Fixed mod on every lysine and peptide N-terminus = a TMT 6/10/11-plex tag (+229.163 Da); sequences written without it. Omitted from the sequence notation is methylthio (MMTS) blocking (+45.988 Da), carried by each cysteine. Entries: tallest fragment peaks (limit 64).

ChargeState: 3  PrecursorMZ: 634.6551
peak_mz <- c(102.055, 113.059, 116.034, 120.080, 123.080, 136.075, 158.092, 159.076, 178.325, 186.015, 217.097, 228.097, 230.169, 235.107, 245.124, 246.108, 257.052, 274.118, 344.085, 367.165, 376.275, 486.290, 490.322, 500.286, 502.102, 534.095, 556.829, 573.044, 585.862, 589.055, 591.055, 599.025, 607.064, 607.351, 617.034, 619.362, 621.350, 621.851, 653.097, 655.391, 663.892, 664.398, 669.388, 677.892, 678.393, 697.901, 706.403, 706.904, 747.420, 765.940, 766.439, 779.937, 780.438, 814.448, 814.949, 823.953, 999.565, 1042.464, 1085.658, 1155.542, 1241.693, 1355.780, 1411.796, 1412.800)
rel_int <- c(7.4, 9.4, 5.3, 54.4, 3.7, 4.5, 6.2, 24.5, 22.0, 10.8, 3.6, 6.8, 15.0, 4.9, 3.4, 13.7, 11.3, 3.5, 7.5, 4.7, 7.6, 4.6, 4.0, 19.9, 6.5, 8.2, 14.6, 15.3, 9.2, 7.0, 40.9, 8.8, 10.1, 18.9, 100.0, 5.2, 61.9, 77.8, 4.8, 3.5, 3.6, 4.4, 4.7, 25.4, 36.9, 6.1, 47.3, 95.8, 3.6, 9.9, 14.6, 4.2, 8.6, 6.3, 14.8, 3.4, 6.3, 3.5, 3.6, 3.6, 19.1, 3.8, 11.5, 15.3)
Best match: LRLEEELELGFS(+79.97)AS
How sure: fairly confident
Competing matches: LRLEEELELGFSAS(+79.97) (doubtful)
The fragments leave the site open.
Elemental formula: C78[13C]4H134N18[15N]O30P | Theoretical neutral mass: 1900.9386 Da | Mass error: +2.6 ppm | Precursor neutral mass: 1900.943 Da | Order taken from the database: L1-E6, S12-S14
Identified fragments for the first candidate:
344.085 → y3
999.565 → b6
500.286 → b6(2+)
556.829 → b7(2+)
1241.693 → b8
621.350 → b8(2+)
677.892 → b9(2+)
1411.796 → b10
706.403 → b10(2+)
779.937 → b11(2+)
159.076 → y2-H2O
246.108 → y3-H3PO4
814.448 → b12-H3PO4(2+)
102.055 → immonium E
120.080 → immonium F
230.169 → whole tag
621.851 → b8(2+) M+1
678.393 → b9(2+) M+1
1412.800 → b10 M+1

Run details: The biological material was derived from Mus musculus. The sample: strain: C57BL/6J; material: quadriceps muscle; extract: TiO2 phosphopeptide enrichment (acetyl-lysine flow-through); sex: female; mixed groups: young, aged, aged + Corylin, pooled reference. enzyme=trypsin. The instrument in this experiment was Orbitrap Fusion Lumos.